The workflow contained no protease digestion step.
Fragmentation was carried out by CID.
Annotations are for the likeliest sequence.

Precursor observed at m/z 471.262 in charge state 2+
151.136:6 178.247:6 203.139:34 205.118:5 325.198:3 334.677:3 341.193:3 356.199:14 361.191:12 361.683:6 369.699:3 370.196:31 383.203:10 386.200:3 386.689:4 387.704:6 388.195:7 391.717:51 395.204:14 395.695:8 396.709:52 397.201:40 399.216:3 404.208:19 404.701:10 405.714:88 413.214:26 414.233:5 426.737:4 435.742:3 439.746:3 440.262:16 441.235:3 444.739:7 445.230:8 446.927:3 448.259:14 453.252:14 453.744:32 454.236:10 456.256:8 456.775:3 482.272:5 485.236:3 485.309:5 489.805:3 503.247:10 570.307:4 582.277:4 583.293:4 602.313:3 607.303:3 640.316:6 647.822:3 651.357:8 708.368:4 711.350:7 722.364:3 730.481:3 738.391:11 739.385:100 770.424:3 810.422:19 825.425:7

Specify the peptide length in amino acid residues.
10 residues.

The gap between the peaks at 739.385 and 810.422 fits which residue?
The distance between the peaks is 71.037, which fits the residue mass of alanine (A), 71.037.

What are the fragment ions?
y2 = 203.139 | b3 = 325.198 | b8-18(2+) = 361.191 | b8-17(2+) = 361.683 | b8(2+) = 370.196 | b9-18(2+) = 396.709 | b9-17(2+) = 397.201 | b9(2+) = 405.714 | y9-18(2+) = 426.737 | y9(2+) = 435.742 | b6 = 583.293 | b7 = 640.316 | b8-17 = 722.364 | b8 = 739.385 | b9 = 810.422

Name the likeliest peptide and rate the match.
APRNGSGVAL
Chance of being right: 0.99
Probable second peptide in the scan: SPRVPNSSV/2 at m/z 471.75, with y2 = 205.118 | b3 = 341.193 | b4 = 440.262 | y5 = 503.247 | y6 = 602.313 | b6 = 651.357 | b7 = 738.391 | b8 = 825.425